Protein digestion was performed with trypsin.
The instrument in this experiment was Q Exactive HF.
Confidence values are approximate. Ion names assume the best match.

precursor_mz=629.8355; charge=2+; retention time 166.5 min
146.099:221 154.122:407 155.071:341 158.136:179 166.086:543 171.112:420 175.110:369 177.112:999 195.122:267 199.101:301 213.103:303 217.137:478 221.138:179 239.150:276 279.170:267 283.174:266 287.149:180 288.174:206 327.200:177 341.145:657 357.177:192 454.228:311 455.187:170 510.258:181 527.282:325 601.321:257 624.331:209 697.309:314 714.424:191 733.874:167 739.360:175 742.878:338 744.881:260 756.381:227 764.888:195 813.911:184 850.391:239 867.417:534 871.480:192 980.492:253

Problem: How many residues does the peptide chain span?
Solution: 11 amino acid residues.

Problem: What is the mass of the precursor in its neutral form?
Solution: It comes to 1257.656 Da, via (m/z − 1.00728) × 2.

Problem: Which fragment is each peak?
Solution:
341.15 int(ENP)
166.09 y1+
867.42 b8+
171.11 b2+
527.28 b5+
454.23 int(IENP)
279.17 y2+
980.49 b9+
850.39 b8-NH3+
624.33 b6+
357.18 int(IEN)
510.26 b5-NH3+
739.36 b7+
455.19 int(NPDQ)

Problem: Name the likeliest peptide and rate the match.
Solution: AVIENPDQLLF (near certain, 99%)

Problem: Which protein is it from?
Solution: Dihydrolipoamide acetyltransferase component of pyruvate dehydrogenase complex (CHLRE_03g158900v5, A0A2K3DW88), residues 484 to 494.

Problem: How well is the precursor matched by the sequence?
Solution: With a calculated m/z of 629.8375, the error comes to -3.2 ppm.

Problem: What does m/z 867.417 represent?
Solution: The ion b8+ gives the peak at m/z 867.417; it corresponds to the first 8 residues (AVIENPDQ), charge 1+.

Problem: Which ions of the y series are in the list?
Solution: y1 and y2.